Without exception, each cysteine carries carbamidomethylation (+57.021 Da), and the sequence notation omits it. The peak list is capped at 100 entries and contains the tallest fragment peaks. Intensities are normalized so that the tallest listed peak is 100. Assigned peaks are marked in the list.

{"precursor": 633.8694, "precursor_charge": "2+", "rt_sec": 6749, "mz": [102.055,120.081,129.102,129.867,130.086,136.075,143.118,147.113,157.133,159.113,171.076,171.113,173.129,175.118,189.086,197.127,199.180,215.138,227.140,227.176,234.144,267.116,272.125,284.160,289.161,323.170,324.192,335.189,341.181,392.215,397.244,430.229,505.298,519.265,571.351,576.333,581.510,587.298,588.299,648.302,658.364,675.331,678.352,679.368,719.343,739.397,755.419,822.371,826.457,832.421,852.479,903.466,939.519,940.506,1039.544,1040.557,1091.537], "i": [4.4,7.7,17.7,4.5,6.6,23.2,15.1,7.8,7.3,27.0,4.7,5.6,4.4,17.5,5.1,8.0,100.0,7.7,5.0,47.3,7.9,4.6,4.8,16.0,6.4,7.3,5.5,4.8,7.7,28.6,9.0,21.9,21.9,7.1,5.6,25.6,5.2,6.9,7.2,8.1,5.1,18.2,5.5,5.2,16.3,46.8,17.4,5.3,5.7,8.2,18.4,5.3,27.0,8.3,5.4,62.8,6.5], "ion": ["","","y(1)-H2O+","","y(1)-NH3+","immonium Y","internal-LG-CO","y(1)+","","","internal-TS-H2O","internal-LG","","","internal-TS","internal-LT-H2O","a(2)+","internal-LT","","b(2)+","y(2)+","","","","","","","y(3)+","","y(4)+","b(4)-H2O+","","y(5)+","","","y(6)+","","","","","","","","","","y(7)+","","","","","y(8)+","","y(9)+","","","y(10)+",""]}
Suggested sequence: ILTSLYALGTSK, probability 99%
Chemical formula: C58H99N13O18
Error: +0.9 ppm
Bonds covered: 10 of 11
Observed mass: 1265.724 Da
Order not fixed by the main ion series: none

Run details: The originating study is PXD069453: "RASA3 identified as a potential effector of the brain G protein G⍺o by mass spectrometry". Taxonomy: Mus musculus. The proteins were cleaved with trypsin. Acquisition instrument: Q Exactive Plus.